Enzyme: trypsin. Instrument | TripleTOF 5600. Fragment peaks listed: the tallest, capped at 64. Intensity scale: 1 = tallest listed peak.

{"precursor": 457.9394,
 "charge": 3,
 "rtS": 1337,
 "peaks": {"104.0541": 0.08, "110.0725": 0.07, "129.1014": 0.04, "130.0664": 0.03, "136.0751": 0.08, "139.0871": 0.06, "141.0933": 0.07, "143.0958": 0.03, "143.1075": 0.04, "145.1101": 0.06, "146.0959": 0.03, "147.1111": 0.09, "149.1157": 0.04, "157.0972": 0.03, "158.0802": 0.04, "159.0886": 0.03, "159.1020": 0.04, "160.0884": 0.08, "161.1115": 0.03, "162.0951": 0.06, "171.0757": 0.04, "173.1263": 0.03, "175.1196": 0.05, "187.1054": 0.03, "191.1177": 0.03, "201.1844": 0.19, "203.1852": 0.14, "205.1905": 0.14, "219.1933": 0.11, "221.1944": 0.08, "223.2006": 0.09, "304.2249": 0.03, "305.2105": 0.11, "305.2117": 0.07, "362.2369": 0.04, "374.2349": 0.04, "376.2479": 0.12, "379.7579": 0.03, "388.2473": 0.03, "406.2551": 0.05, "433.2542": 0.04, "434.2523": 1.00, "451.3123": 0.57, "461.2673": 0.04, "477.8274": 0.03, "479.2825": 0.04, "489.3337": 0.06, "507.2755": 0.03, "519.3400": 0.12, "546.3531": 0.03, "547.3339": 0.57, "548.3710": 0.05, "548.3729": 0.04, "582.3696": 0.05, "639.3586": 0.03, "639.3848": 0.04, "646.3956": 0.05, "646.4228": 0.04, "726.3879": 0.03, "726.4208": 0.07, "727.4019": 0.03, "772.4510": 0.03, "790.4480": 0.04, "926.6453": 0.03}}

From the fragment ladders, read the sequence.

From precursor m/z 457.9394 and charge 3+, the neutral mass comes to 1370.796 Da.

We read the y series from the C-terminus, starting from water plus a proton (19.018):
y1 451.3123: +432.2945 = K(+304.21)
y2 582.3696: +131.0573 = M
y3 639.3848: +57.0152 = G
y4 726.4208: +87.0360 = S
Step from the final y ion to the whole peptide (MH+): 645.38 = a gap of unknown composition

b-ion ladder, read starting at the N-terminus, from a single proton (1.007):
b1 434.2523: +433.2450 = E with the terminal +304.21
b2 547.3339: +113.0816 = L/I
b3 646.3956: +99.0617 = V
b5 790.4480: +144.0524 = a gap (could be G + S, in either order)
Taking water and the last b ion from MH+ leaves 563.35 = a gap (could be K(+304.21) + M, in either order)

The peptide matched here is (itraq8)-EIVSGMK(itraq8); its mass is calculated as 1370.805 Da. The steps do not tell L from I, so the letters chosen there are not shown by the ladders.

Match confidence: 99%
Identified fragments: imm. M (104.0541) | int VS (187.1054) | tag ion (305.2105) | a1 (406.2551) | b1 (434.2523) | y1 (451.3123) | y6-NH3^2+ (461.2673) | a2 (519.3400) | b2 (547.3339) | y2 (582.3696) | y3 (639.3848) | b3 (646.3956) | y4 (726.4208) | b5-H2O (772.4510) | b5 (790.4480)